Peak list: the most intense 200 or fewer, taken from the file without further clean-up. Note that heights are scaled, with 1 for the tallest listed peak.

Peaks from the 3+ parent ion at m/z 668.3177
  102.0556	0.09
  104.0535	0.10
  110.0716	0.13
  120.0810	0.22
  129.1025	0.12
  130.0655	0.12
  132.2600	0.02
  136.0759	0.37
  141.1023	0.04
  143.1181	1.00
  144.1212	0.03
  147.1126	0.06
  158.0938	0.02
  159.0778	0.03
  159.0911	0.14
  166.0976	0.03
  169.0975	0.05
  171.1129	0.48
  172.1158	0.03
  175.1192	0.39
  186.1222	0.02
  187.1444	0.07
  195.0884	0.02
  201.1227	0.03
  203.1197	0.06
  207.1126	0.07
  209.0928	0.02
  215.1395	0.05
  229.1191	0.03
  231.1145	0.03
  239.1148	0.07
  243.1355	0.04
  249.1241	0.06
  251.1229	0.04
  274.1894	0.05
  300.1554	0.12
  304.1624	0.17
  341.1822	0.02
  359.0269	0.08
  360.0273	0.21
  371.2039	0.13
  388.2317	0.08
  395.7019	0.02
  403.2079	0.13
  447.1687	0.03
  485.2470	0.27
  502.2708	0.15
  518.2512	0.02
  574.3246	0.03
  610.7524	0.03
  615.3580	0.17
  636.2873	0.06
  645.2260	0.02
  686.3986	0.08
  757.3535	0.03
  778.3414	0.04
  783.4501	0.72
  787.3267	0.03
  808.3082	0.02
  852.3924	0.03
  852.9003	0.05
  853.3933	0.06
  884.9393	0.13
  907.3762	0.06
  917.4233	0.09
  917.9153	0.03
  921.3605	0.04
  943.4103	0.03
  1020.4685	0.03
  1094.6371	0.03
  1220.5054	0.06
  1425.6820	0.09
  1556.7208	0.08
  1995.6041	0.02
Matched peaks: 175.1192 [y1 +R], 274.1894 [y2 +V], 388.2317 [y3 +N], 502.2708 [y4 +N], 615.3580 [y5 +L], 686.3986 [y6 +A], 783.4501 [y7 +P], 1425.6820 [y12], 1556.7208 [y13 +M], 852.3924 [y14 2+ +F], 171.1129 [b2 +GL], 300.1554 [b3 +E], 1220.5054 [b10], 158.0938 [y1-NH3], 371.2039 [y3-NH3], 485.2470 [y4-NH3], 143.1181 [a2], 141.1023 [PA-CO internal], 169.0975 [PA internal], 215.1395 [LE-CO internal], 243.1355 [LE internal], 102.0556 [E immonium], 104.0535 [M immonium], 120.0810 [F immonium], 136.0759 [Y immonium], 159.0911 [W immonium], 144.1212 [a2 13C], 172.1158 [b2 13C], 852.9003 [y14 2+ 13C]
Peptide matches:
  GLEFMGVYWDPALNNVR with a sodium ion in place of a proton (+21.982 Da); the site is not settled (0.90)
Species: Bacillus subtilis

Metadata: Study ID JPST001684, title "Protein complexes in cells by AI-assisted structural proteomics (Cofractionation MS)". Species: Bacillus subtilis subsp. subtilis str. 168. Sample conditions: strain: 168. Peptides were produced with trypsin as the protease. Mass spectrometer used: Q Exactive.